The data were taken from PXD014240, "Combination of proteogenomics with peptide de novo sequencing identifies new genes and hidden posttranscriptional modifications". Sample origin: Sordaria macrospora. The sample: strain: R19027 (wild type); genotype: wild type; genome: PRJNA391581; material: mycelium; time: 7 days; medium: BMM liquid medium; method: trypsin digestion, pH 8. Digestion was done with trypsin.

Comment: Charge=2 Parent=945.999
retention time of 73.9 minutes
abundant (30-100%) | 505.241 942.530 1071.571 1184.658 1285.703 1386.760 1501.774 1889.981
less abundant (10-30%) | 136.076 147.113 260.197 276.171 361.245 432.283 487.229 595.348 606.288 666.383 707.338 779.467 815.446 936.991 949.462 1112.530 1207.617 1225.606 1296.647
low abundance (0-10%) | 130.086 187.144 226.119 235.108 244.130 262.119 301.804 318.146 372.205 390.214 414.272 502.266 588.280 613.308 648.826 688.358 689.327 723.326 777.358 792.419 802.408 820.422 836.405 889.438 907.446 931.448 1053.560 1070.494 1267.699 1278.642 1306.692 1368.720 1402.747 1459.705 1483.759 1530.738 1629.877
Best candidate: GGFKDTTLEYLAYATLK (near certain, 99%)
Modified residues: none
Elemental formula: C88H135N19O27
Explained intensity: 79%
Source protein: 3-ketoacyl-CoA thiolase (SMACR_07268, A0A8S8ZS70)
Organism: Sordaria macrospora
Order taken from the database: G1-F3
Ions assigned: y(1)-NH3 at 130.09, Imm-Y at 136.08, y(1) at 147.11, internal AY at 235.11, internal KD at 244.13, y(2) at 260.20, b(3) at 262.12, internal FK at 276.17, y(3) at 361.25, b(4)-H2O at 372.21, b(4) at 390.21, y(4)-H2O at 414.27, y(4) at 432.28, b(5)-H2O at 487.23, b(5) at 505.24, b(6)-H2O at 588.28, y(5) at 595.35, b(6) at 606.29, b(11)++ at 613.31, b(12)++ at 648.83, y(6) at 666.38, b(7)-H2O at 689.33, b(7) at 707.34, y(7) at 779.47, b(8)-H2O at 802.41, y(14)++ at 815.45, b(8) at 820.42, b(9)-H2O at 931.45, parent-H2O++ at 936.99, y(8) at 942.53, b(9) at 949.46, y(9)-H2O at 1053.56, y(9) at 1071.57, b(10) at 1112.53, y(10) at 1184.66, b(11) at 1225.61, y(11)-H2O at 1267.70, b(12)-H2O at 1278.64, y(11) at 1285.70, b(12) at 1296.65, y(12) at 1386.76, b(13) at 1459.71, y(13)-H2O at 1483.76, y(13) at 1501.77, b(14) at 1530.74, y(14) at 1629.88